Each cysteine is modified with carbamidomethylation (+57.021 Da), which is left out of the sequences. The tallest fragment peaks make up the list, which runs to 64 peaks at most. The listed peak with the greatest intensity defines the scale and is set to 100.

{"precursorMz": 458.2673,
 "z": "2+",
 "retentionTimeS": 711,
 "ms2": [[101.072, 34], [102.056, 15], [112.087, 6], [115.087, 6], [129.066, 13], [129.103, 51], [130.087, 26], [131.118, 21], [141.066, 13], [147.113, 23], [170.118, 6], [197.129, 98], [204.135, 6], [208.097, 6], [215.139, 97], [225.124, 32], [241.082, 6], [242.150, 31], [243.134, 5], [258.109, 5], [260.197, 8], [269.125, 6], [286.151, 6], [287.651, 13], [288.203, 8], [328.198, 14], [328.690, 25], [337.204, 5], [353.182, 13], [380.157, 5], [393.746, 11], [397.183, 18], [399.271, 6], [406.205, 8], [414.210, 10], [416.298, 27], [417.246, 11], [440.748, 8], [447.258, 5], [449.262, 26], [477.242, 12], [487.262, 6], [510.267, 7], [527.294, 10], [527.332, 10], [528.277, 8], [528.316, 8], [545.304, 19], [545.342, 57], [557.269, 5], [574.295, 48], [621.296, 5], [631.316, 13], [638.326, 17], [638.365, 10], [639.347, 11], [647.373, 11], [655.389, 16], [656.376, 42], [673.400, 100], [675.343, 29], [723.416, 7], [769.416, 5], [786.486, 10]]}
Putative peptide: ELQERLK
Certainty: almost certain, 98%
Chemical formula: C39H70N12O13
Observed mass: 914.520 Da
Order taken from the database: none
Interpreted peaks: {"y1": 147.113, "y2": 260.197, "y3": 416.298, "y4": 545.342, "y5": 673.400, "y5^2": 337.204, "y6": 786.486, "y6^2": 393.746, "b2": 243.134, "b6": 769.416, "y1-H2O": 129.103, "y1-NH3": 130.087, "y3-NH3": 399.271, "y4-H2O": 527.332, "y4-NH3": 528.316, "y5-H2O": 655.389, "y5-NH3": 656.376, "y5-H2O^2": 328.198, "y5-NH3^2": 328.690, "b2-H2O": 225.124, "b3-H2O": 353.182, "b5-H2O": 638.326, "a1": 102.056, "a2": 215.139, "prec-H2O^2": 449.262, "internal-LQ": 242.150, "internal-QE": 258.109, "internal-ER": 286.151, "internal-QER": 414.210, "internal-LQER": 527.294, "imm Q": 101.072, "imm R-NH3": 112.087}

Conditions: The specimen is from Mus musculus. Recorded for this sample: fraction: SAX fraction pH 11. Enzymatic digestion was performed using trypsin. Fragmentation used: HCD.